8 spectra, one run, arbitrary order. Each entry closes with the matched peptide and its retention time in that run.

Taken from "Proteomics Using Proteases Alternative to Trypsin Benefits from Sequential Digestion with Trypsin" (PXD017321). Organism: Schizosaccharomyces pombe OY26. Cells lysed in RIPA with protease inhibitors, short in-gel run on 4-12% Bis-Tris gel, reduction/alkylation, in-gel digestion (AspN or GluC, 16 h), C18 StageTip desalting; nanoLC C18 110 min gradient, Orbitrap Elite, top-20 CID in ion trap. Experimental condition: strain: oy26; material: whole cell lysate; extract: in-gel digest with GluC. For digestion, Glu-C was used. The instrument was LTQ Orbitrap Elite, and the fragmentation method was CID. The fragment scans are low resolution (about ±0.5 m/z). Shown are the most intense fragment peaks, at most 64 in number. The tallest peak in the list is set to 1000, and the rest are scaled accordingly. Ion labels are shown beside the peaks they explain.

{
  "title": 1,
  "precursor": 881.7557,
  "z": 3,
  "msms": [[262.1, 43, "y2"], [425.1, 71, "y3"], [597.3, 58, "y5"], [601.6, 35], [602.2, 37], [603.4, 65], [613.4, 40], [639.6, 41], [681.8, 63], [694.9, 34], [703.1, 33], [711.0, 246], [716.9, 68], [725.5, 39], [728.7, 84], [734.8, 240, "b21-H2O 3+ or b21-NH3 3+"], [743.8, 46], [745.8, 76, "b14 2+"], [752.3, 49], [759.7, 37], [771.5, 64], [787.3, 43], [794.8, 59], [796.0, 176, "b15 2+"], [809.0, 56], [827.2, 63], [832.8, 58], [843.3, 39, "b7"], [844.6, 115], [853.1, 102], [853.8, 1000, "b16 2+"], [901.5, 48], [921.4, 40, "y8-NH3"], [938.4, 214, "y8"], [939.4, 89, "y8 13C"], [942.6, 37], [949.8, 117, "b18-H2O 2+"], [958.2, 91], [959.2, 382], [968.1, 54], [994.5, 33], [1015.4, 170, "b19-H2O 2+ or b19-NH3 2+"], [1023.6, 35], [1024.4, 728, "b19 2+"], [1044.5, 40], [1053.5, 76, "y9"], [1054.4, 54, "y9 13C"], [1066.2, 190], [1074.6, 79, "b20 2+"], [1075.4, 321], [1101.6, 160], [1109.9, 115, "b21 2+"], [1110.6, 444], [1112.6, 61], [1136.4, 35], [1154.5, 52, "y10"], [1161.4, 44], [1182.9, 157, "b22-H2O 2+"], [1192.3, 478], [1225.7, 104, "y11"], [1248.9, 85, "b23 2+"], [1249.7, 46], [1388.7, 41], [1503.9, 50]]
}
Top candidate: (ac)-ASSQKLWGGRFTGATDPLMTAYNE
Confidence: secure
Competing matches: none in contention
RT: 106.1 min

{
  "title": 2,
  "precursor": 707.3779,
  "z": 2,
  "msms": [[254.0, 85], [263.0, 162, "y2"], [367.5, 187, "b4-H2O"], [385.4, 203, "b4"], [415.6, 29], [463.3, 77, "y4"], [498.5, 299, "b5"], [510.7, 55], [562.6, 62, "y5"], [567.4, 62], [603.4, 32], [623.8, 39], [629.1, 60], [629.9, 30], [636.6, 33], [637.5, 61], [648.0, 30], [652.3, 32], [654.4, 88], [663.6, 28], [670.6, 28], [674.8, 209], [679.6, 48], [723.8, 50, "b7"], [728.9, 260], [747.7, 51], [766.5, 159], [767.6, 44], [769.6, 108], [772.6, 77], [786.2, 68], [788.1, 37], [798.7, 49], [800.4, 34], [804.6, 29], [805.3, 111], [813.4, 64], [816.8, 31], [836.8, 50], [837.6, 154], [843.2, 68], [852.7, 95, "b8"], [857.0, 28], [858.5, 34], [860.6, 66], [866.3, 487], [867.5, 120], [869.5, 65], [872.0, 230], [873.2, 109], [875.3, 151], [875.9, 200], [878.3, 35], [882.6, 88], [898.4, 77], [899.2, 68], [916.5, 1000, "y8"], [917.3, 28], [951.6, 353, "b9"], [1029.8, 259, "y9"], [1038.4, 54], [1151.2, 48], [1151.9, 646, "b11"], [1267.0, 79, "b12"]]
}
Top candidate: (ac)-AASIIPKEVSLDE
Confidence: secure
Competing matches: none in contention
RT: 111.5 min

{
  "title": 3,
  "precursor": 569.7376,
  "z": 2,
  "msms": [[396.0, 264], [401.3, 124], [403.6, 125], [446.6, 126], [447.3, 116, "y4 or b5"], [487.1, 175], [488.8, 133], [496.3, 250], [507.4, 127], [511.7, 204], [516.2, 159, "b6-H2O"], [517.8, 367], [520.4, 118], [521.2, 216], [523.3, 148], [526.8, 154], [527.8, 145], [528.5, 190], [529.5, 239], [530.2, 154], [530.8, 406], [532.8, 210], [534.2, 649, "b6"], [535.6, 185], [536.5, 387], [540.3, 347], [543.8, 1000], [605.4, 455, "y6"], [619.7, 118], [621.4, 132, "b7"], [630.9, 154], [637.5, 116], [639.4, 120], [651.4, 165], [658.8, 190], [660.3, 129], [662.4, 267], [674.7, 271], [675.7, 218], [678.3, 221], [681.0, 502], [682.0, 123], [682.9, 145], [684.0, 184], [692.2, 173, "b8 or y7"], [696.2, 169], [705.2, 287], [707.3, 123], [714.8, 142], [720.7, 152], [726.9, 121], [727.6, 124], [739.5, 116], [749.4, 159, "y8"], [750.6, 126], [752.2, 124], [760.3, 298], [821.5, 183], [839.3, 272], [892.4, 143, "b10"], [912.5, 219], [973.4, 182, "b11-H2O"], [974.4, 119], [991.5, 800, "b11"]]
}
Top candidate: GSNMGSSAEAVE
Confidence: secure
Competing matches: none in contention
RT: 53.9 min

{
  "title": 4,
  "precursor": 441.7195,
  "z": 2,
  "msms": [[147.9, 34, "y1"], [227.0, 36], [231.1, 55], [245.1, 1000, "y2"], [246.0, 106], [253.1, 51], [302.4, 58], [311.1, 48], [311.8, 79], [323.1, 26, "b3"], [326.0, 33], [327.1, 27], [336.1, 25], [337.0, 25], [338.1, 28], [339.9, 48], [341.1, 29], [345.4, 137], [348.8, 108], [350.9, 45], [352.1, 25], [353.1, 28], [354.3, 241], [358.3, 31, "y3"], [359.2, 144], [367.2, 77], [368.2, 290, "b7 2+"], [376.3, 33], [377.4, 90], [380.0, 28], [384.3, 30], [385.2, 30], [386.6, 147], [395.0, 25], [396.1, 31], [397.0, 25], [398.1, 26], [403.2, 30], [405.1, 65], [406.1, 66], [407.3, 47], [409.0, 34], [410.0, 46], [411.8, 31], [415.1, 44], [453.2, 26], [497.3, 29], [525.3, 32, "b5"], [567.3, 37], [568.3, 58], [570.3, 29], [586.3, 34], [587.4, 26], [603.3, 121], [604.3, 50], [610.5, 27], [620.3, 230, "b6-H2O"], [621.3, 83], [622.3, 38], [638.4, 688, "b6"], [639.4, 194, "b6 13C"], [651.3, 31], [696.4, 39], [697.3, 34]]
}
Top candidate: GKHDSLPE
Confidence: secure
Competing matches: none in contention
RT: 32.6 min

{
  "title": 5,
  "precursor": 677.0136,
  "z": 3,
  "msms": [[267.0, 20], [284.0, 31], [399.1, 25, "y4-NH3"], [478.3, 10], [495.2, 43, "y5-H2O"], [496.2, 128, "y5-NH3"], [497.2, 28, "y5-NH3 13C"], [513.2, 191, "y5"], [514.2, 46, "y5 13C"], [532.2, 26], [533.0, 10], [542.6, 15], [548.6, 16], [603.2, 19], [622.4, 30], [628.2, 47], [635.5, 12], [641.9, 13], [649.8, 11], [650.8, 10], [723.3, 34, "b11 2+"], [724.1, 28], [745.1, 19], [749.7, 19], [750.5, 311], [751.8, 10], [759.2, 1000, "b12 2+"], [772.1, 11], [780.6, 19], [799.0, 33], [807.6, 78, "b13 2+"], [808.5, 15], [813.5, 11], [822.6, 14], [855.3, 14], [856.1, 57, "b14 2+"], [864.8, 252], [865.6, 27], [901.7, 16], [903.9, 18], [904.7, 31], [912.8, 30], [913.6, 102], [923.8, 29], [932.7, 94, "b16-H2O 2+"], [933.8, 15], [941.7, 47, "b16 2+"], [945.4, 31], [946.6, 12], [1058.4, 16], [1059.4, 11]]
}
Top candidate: QVQIWRRSYDIAPPNGE
Confidence: secure
Competing matches: none in contention
RT: 77.0 min

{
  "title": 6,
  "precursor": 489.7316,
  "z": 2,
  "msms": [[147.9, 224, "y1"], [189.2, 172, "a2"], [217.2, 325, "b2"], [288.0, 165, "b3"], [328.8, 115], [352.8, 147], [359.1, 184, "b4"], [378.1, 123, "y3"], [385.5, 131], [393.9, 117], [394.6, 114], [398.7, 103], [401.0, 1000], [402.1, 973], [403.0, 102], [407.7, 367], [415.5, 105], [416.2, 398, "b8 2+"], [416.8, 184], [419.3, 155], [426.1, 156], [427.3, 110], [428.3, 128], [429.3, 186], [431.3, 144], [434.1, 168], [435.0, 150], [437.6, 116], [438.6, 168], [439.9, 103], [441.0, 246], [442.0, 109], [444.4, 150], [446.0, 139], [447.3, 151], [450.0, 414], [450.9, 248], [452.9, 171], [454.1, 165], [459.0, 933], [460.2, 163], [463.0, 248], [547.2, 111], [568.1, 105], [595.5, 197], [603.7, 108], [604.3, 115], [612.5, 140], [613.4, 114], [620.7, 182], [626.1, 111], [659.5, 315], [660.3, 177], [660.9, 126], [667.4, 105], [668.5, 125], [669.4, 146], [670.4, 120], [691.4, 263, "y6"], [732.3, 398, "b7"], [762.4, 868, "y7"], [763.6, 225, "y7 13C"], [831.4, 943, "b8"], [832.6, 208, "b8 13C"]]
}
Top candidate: SEAAKNMVE
Confidence: secure
Competing matches: none in contention
RT: 39.0 min

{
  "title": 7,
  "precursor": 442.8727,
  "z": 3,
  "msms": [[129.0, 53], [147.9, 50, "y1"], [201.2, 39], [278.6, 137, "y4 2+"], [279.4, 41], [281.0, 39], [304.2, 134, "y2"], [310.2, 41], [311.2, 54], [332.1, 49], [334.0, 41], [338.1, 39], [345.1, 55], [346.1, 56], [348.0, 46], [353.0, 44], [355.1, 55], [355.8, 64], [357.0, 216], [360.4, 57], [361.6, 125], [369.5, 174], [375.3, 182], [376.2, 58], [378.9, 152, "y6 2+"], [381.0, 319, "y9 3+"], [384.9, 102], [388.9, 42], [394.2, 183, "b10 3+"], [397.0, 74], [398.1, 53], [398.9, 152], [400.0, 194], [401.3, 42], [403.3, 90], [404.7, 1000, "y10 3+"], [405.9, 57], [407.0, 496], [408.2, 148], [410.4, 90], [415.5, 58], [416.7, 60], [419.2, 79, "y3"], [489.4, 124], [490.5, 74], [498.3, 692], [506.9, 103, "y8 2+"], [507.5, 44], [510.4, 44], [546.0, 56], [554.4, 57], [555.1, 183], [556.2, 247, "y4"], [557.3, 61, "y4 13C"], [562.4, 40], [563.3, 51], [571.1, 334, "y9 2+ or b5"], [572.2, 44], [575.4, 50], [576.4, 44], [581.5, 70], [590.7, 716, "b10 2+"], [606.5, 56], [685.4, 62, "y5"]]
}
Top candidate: DAKQQAEHDRE
Confidence: secure
Competing matches: none in contention
RT: 26.0 min

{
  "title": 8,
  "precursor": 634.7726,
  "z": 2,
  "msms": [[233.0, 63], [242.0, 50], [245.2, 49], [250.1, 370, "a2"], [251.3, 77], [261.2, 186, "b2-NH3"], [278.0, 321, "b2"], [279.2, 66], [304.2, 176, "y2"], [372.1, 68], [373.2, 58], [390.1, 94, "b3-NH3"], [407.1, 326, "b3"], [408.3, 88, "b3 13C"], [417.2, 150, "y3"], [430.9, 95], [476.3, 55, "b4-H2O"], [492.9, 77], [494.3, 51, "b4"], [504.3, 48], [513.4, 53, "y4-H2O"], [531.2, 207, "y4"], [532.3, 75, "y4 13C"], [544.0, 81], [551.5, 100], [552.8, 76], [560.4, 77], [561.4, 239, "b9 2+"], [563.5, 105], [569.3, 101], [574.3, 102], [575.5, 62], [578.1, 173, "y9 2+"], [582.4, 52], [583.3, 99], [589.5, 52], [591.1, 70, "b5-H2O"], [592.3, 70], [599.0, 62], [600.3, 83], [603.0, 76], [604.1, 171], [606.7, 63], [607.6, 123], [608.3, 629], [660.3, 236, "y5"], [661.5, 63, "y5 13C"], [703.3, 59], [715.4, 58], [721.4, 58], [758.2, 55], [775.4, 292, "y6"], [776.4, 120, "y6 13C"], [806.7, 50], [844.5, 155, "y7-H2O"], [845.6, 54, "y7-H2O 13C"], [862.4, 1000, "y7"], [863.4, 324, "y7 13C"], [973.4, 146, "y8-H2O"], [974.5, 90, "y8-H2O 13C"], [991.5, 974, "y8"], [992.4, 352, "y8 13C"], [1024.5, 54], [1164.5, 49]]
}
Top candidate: NYESDENLRE
Confidence: secure
Competing matches: none in contention
RT: 49.7 min